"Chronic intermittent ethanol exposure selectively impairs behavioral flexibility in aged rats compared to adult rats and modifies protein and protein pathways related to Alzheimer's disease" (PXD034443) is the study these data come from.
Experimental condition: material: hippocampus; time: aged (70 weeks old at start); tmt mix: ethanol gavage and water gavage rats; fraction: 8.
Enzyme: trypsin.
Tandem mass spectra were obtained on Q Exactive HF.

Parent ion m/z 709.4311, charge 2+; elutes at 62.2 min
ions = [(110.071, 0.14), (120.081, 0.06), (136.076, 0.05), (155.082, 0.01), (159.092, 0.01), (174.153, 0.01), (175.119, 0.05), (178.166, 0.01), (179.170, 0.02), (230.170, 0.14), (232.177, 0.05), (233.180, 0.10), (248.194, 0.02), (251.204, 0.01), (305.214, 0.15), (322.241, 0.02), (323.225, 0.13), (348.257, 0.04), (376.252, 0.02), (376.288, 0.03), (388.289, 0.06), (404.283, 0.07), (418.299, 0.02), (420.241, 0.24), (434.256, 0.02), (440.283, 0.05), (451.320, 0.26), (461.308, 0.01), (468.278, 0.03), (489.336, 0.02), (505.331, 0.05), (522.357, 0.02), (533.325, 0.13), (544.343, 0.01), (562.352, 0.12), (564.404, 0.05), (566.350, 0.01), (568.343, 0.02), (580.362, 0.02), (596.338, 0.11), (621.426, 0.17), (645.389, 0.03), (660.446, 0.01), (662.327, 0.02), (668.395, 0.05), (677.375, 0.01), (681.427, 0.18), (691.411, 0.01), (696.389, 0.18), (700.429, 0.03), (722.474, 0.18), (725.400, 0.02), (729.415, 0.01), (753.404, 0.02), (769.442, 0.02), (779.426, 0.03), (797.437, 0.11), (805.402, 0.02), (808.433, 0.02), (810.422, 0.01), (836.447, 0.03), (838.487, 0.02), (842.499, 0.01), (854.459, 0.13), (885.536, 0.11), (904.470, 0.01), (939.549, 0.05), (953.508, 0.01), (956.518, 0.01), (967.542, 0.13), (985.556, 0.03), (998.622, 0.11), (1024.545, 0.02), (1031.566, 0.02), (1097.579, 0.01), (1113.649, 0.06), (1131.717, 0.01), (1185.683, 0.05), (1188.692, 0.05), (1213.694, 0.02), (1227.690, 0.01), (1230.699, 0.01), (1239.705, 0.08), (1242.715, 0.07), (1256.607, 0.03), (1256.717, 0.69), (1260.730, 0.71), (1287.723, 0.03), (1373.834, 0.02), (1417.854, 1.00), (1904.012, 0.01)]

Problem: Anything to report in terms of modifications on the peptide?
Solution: Yes, report a TMTpro tag on the N-terminus and a TMTpro tag on K7.

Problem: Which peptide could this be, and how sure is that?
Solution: [TMTpro]-DLYTGLK[TMTpro] (near certain, 99%)

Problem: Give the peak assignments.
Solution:
ion	m/z
precursor	1417.854
y1	451.320
b1	420.241
y4	722.474
b3	696.389
y3	621.426
whole tag	305.214
b6	967.542
b5	854.459
b2	533.325
b4	797.437
y5	885.536
y6	998.622
a3	668.395
a2	505.331
y2	564.404
imm Y	136.076
a6	939.549
b4-H2O	779.426
precursor-H2O^2	700.429
b5-H2O	836.447
a4	769.442

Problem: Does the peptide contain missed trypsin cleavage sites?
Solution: Zero.

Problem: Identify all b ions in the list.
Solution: b1, b2, b3, b4, b5 and b6.